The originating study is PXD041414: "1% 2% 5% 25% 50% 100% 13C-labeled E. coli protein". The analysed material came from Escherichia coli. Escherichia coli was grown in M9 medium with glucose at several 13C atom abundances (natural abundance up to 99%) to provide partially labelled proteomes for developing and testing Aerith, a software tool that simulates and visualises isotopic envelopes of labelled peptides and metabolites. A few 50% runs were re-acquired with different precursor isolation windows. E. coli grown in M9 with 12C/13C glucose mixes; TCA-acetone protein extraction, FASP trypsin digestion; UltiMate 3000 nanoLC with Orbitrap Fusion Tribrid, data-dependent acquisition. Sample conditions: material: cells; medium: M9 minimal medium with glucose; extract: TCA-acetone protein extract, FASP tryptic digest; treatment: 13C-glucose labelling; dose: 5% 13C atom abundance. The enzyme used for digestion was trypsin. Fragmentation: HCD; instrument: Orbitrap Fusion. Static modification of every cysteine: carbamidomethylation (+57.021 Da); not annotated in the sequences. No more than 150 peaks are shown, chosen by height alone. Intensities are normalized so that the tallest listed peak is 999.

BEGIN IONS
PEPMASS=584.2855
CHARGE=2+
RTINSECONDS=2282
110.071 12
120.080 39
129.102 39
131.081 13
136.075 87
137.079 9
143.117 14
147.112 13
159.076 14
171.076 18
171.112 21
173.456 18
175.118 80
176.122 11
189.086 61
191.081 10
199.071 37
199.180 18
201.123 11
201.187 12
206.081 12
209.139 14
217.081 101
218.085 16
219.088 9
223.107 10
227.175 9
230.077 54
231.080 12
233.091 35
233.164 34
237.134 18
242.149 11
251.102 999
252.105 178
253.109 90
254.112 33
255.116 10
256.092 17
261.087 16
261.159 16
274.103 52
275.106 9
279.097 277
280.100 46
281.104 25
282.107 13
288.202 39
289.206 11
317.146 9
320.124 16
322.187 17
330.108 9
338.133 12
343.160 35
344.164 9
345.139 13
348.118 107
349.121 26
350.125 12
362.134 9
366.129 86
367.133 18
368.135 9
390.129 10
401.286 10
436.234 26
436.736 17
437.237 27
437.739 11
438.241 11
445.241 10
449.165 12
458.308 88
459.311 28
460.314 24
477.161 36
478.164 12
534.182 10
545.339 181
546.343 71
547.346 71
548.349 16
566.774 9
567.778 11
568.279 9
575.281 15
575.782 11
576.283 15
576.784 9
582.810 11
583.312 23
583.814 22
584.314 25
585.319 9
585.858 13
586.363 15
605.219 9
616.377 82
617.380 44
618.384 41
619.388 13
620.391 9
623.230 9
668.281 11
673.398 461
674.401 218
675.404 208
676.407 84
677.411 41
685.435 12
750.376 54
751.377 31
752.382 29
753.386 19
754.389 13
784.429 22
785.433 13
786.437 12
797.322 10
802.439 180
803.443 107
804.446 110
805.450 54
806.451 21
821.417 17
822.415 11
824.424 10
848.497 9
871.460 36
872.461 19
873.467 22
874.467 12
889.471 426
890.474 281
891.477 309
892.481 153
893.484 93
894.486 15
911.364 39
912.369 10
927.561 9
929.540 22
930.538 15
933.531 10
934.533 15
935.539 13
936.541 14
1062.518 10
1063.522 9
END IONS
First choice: DYSEGASGLLR
Estimated probability: 99%
Runners-up: nothing close
Formula: C49H78N14O19
Precursor error: -0.3 ppm
Share of listed intensity explained: 74%
Bonds covered: 9 of 10
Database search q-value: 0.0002
Protein: Z-ring associated protein G (zapG, P0ADW5)
Position in protein: 116-126
Peak labels:
131.081 internal-AS-CO
136.075 immonium Y
137.079 immonium Y isotope
143.117 internal-GL-CO
159.076 internal-AS
171.112 internal-GL
175.118 y1
176.122 y1 isotope
189.086 internal-SE-CO
199.071 internal-SE-H2O
199.180 internal-LL-CO
217.081 internal-SE
218.085 internal-SE isotope
227.175 internal-LL
251.102 a2
252.105 a2 isotope
256.092 internal-SEG-H2O
261.087 b2-H2O
274.103 internal-SEG
275.106 internal-SEG isotope
279.097 b2
280.100 b2 isotope
288.202 y2
289.206 y2 isotope
338.133 a3
345.139 internal-SEGA
348.118 b3-H2O
349.121 b3-H2O isotope
350.125 b3-H2O 2nd isotope
366.129 b3
367.133 b3 isotope
368.135 b3 2nd isotope
401.286 y3
436.234 y9-H2O++
436.736 y9-H2O++ isotope
445.241 y9++
458.308 y4
459.311 y4 isotope
477.161 b4-H2O
478.164 b4-H2O isotope
534.182 b5-H2O
545.339 y5
546.343 y5 isotope
575.281 p-H2O++
575.782 p-H2O++ isotope
576.283 p-H2O++ 2nd isotope
576.784 p-H2O++ 3rd isotope
605.219 b6-H2O
616.377 y6
617.380 y6 isotope
623.230 b6
673.398 y7
674.401 y7 isotope
784.429 y8-H2O
785.433 y8-H2O isotope
786.437 y8-H2O 2nd isotope
802.439 y8
803.443 y8 isotope
804.446 y8 2nd isotope
805.450 y8 3rd isotope
871.460 y9-H2O
872.461 y9-H2O isotope
889.471 y9
890.474 y9 isotope
891.477 y9 2nd isotope
892.481 y9 3rd isotope